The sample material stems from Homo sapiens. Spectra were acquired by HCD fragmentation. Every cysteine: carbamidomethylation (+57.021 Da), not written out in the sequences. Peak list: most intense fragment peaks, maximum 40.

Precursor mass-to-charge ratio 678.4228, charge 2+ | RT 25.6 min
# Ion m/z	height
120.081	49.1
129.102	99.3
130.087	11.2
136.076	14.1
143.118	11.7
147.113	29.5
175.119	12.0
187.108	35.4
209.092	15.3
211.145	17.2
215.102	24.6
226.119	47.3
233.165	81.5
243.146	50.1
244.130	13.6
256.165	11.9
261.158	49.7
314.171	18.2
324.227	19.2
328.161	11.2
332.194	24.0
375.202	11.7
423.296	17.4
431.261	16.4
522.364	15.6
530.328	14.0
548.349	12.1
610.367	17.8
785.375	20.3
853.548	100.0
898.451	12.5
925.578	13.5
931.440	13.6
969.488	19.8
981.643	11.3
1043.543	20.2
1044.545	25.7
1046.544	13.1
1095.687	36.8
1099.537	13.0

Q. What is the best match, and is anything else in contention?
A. FINKPLIVVANK (high, 99%)

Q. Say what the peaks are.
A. y1 = 147.113; y3 = 332.194; y4 = 431.261; y5 = 530.328; y8 = 853.548; y9 = 981.643; b2 = 261.158; b3 = 375.202; b8 = 925.578; b10 = 1095.687; b10^2+ = 548.349; y1-H2O = 129.102; y1-NH3 = 130.087; y2-NH3 = 244.130; b2-H2O = 243.146; a2 = 233.165; PL internal = 211.145; PLI internal = 324.227; PLIV internal = 423.296; PLIVV internal = 522.364; imm(F) = 120.081

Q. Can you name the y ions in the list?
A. y1, y3, y4, y5, y8 and y9.